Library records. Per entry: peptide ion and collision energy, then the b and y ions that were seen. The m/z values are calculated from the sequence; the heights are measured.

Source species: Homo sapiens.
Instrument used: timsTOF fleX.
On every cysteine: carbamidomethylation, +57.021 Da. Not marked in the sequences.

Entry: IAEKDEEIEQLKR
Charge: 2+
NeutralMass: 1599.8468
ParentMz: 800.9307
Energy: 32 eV
masses: [303.214, 544.357, 557.293, 673.399, 686.336, 786.483, 815.378, 915.526, 1159.595, 1416.733]
heights: [100, 79, 98, 44, 98, 63, 91, 95, 63, 96]
annotation: ["y2", "y4", "b5", "y5", "b6", "y6", "b7", "y7", "y9", "y11"]

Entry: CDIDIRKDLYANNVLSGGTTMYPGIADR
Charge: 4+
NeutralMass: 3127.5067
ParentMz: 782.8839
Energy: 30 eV
masses: [314.674, 361.183, 389.149, 396.206, 461.726, 474.267, 504.176, 512.250, 531.289, 628.341, 682.337, 773.361, 791.405, 796.380, 826.409, 845.914, 901.456, 902.457, 922.445, 945.973, 974.483, 1002.994, 1023.493, 1053.518, 1057.023, 1104.042, 1114.536, 1124.541, 1169.562, 1238.583, 1251.094, 1325.615, 1328.131]
heights: [46, 5, 56, 49, 51, 46, 33, 37, 47, 100, 23, 29, 51, 50, 44, 48, 29, 39, 42, 35, 26, 39, 23, 25, 37, 44, 27, 32, 52, 6, 43, 14, 37]
annotation: ["y6(2+)", "y3", "b3", "y7(2+)", "y8(2+)", "y4", "b4", "y9(2+)", "y5", "y6", "b11(2+)", "b6", "y7", "b13(2+)", "y16(2+)", "b14(2+)", "b7", "b15(2+)", "y8", "b16(2+)", "b17(2+)", "b18(2+)", "y9", "b19(2+)", "y20(2+)", "b20(2+)", "y21(2+)", "y10", "b21(2+)", "y12", "b22(2+)", "y13", "b24(2+)"]

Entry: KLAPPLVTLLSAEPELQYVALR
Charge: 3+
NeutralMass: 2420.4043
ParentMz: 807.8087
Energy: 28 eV
masses: [359.240, 360.244, 458.309, 544.809, 567.368, 621.372, 667.408, 715.935, 719.481, 749.430, 780.456, 801.448, 820.529, 862.515, 901.027, 901.507, 933.613, 991.557, 1032.093, 1088.610, 1090.620, 1217.652, 1375.722, 1488.806]
heights: [30, 44, 15, 100, 32, 20, 53, 35, 10, 4, 9, 16, 3, 12, 33, 28, 3, 11, 20, 28, 5, 25, 10, 3]
annotation: ["y3", "b7(2+)", "y4", "y9(2+)", "b11(2+)", "y5", "b13(2+)", "b14(2+)", "b7", "y6", "b15(2+)", "y14(2+)", "b8", "y7", "b17(2+)", "y16(2+)", "b9", "y8", "b19(2+)", "y9", "y20(2+)", "y10", "y12", "y13"]

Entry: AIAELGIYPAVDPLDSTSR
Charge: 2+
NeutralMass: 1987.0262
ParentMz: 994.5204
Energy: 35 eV
masses: [363.199, 385.208, 450.231, 498.292, 555.314, 565.258, 668.398, 775.394, 831.461, 890.421, 928.514, 989.490, 999.551, 1060.527, 1098.619, 1157.580, 1213.646, 1320.643, 1433.727, 1490.749, 1603.833, 1625.842]
heights: [7, 27, 18, 38, 37, 24, 73, 24, 100, 17, 16, 17, 14, 7, 20, 60, 8, 22, 13, 9, 9, 3]
annotation: ["y3", "b4", "y4", "b5", "b6", "y5", "b7", "y7", "b8", "y8", "b9", "y9", "b10", "y10", "b11", "y11", "b12", "y12", "y13", "y14", "y15", "b16"]

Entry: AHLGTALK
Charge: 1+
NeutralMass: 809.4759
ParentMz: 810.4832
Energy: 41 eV
masses: [322.187, 432.282, 480.257, 489.303, 551.294, 602.387, 664.378, 739.446]
heights: [31, 29, 37, 40, 80, 40, 100, 30]
annotation: ["b3", "y4", "b5", "y5", "b6", "y6", "b7", "y7"]

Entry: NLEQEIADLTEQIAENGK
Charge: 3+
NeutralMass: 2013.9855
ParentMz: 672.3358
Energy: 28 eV
masses: [444.725, 447.220, 485.235, 518.257, 609.304, 614.278, 631.341, 644.823, 727.362, 759.400, 798.399, 888.442, 913.426, 989.490, 1026.510, 1127.558, 1256.600, 1384.659]
heights: [30, 18, 28, 100, 28, 31, 38, 30, 40, 26, 20, 19, 4, 11, 19, 17, 16, 11]
annotation: ["y8(2+)", "y4", "b4", "y5", "y11(2+)", "b5", "y6", "y12(2+)", "b6", "y7", "b7", "y8", "b8", "y9", "b9", "b10", "b11", "b12"]